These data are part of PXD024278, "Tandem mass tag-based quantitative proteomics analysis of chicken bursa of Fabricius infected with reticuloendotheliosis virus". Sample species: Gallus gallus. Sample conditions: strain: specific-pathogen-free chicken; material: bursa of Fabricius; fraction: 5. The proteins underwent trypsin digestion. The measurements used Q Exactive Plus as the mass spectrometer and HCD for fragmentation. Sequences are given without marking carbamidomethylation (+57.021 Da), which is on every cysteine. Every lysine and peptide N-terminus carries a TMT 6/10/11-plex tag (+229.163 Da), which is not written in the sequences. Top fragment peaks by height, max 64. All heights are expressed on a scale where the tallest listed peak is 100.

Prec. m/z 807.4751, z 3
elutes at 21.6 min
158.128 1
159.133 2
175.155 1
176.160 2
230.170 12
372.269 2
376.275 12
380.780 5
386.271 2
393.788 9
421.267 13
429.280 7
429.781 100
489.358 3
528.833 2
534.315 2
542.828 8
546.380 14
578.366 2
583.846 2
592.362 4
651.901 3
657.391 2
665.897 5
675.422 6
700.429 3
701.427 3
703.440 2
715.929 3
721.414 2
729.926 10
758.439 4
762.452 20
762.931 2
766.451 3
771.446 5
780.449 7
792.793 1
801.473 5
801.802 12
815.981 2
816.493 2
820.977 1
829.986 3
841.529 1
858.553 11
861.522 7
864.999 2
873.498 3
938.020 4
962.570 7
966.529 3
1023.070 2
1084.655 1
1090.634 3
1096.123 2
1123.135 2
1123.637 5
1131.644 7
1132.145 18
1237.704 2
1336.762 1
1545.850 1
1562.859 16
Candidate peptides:
1. RKDPEVFQTVSEGLK - firm
Molecular formula: C100[13C]12H185N24[15N]3O31; Mass error: -0.4 ppm; Backbone bonds with an ion: 13 of 14; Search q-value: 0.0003
Matched peaks: 230.17 (tag ion), 372.27 (b(2)++), 376.28 (y(1)), 386.27 (b(1)), 421.27 (b(3)-NH3++), 429.78 (b(3)++), 489.36 (y(2)), 534.32 (b(5)-NH3++), 542.83 (b(5)++), 546.38 (y(3)), 583.85 (b(6)-NH3++), 592.36 (b(6)++), 665.90 (b(7)++), 675.42 (y(4)), 721.41 (b(8)-NH3++), 729.93 (b(8)++), 762.45 (y(5)), 771.45 (b(9)-H2O++), 780.45 (b(9)++), 801.47 (precursor-H2O+++), 801.80 (precursor-NH3+++), 820.98 (b(10)-H2O++), 829.99 (b(10)++), 841.53 (b(3)-NH3), 858.55 (b(3)), 861.52 (y(6)), 873.50 (b(11)++), 938.02 (b(12)++), 962.57 (y(7)), 966.53 (b(13)++), 1023.07 (b(14)++), 1084.66 (b(5)), 1090.63 (y(8)), 1237.70 (y(9)), 1336.76 (y(10)), 1562.86 (y(12))